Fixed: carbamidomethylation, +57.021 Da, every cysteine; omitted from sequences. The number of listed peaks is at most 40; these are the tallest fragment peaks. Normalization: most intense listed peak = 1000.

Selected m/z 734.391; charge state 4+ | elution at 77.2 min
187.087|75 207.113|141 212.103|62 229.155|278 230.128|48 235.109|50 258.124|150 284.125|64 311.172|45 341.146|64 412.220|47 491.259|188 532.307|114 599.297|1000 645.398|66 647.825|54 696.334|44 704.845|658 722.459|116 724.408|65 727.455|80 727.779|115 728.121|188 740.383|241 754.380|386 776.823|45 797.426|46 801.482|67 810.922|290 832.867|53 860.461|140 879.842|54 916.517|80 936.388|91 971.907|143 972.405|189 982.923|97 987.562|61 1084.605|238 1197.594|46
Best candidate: RDEVRPIDTDPNVLVMPADGVISQLGK [0.99]
Modifications: none; Formula: C126H212N36O42S; Theoretical neutral mass: 2933.5281 Da; Intensity explained: 61%; Bonds covered: 13 of 26; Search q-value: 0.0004; Neutral mass: 2933.535 Da; Peptide ends: one end was not made by the enzyme; Residues the ladder does not order: R1-D8, T9-D10, G20-V21, S23-K27
Explained peaks: int PN at 212.10; int PAD at 284.13; int PNV at 311.17; int PADG at 341.15; b8++ at 491.26; y5 at 532.31; b10++ at 599.30; y6 at 645.40; b11++ at 647.83; b12-NH3++ at 696.33; b12++ at 704.85; b13++ at 754.38; y8 at 801.48; b14++ at 810.92; b15++ at 860.46; y9 at 916.52; y10 at 987.56; y11 at 1084.61; b10 at 1197.59

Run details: Sample conditions: organism: Escherichia coli prey with Bdellovibrio bacteriovorus predator; strain: B. bacteriovorus HD100 Δbd0875 on E. coli S17-1; material: empty bdelloplasts enriched by Percoll gradient; genotype: predator deletion of bd0875 (MIDAS adhesin). Enzyme: trypsin. Instrument and fragmentation method: Q Exactive, HCD.